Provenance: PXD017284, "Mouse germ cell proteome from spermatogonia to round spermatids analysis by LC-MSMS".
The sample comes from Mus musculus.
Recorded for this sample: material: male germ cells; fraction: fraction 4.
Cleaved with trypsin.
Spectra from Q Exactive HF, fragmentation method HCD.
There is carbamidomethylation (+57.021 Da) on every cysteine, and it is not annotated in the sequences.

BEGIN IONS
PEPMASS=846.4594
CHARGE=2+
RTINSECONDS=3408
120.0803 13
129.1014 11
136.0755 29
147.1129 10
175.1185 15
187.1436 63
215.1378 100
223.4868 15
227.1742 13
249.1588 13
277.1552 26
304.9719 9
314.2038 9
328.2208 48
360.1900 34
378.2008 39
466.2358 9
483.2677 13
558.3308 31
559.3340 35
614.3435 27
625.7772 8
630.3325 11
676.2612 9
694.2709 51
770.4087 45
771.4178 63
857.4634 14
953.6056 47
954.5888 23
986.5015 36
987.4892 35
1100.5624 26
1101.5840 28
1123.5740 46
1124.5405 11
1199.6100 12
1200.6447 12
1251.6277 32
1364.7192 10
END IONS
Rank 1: TIIIQHENIFPNPR
Assignment confidence: very strong, 99%
Error: -6.6 ppm
Explained intensity: 38%
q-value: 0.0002
Protein match: SLIT-ROBO Rho GTPase-activating protein 2 (Srgap2, Q91Z67)
Protein positions: 670-683
Organism: Mus musculus
Precursor neutral mass: 1690.904 Da
Stretches of unproven order: T1-I2, N8-I9, P11-P13
Ions assigned:
120.0803,F immonium
175.1185,y(1)
187.1436,a(2)
215.1378,b(2)
328.2208,b(3)
466.2358,y(4)-NH3
483.2677,y(4)
630.3325,y(5)
857.4634,y(7)
986.5015,y(8)
1123.5740,y(9)
1251.6277,y(10)
1364.7192,y(11)